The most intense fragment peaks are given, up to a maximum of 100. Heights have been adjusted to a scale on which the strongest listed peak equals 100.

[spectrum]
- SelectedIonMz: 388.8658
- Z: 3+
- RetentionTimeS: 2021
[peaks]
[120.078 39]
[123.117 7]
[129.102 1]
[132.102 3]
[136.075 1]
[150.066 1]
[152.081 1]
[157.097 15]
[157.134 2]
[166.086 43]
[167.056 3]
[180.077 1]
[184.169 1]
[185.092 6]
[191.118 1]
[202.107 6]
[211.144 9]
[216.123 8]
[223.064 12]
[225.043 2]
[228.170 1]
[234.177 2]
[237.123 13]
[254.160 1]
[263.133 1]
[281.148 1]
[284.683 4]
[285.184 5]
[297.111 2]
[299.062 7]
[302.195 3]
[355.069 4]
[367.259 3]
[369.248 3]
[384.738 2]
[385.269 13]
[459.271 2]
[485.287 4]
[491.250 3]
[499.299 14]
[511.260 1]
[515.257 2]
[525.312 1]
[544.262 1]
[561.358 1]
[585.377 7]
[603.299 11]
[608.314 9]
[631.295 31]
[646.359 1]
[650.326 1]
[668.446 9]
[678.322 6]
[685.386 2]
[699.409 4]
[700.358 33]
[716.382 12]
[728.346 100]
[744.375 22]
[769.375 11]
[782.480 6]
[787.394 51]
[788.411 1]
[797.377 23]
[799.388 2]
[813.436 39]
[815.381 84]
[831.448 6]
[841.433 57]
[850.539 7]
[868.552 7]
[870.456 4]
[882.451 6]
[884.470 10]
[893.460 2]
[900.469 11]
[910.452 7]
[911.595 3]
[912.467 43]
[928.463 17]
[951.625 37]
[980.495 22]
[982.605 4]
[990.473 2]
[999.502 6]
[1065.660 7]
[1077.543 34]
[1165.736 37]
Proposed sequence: SPSSRYHLAF (0.99)
Mods: none
Formula: C53H77N15O15
Error: +2.8 ppm
Explained intensity: 35%
From protein: E3 ubiquitin-protein ligase COP1 (COP1, Q8NHY2)
Position in protein: 564-573
Protein's organism: Homo sapiens
Residues whose order the peaks leave open: S4-R5
What each peak is:
| m/z | ion |
|---|---|
| 728.346 | int PSSRYH |
| 815.381 | b7 |
| 166.086 | y1 |
| 1077.543 | y9 |
| 980.495 | y8 |
| 928.463 | b8 |
| 157.097 | a2 |
| 237.123 | y2 |
| 900.469 | a8 |
| 910.452 | b8-H2O |
| 185.092 | b2 |
| 678.322 | b6 |
| 999.502 | b9 |
| 491.250 | b9-H2O^2 |
| 515.257 | b5 |
| 893.460 | y7 |
| 136.075 | immonium Y |
| 650.326 | y5 |
| 544.262 | int SRYH |

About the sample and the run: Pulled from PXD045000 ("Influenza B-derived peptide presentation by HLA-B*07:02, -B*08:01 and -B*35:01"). Sample species: Homo sapiens. The sample: strain: C1R.B*07:02; material: B-lymphoblastoid cells; genotype: transfected with HLA-B*07:02; treatment: uninfected; extract: HLA class I peptides immunopurified with W6/32 antibody; fraction: pool 9. Proteolytic digestion was not part of the sample preparation. Mass spectrometer: Q Exactive.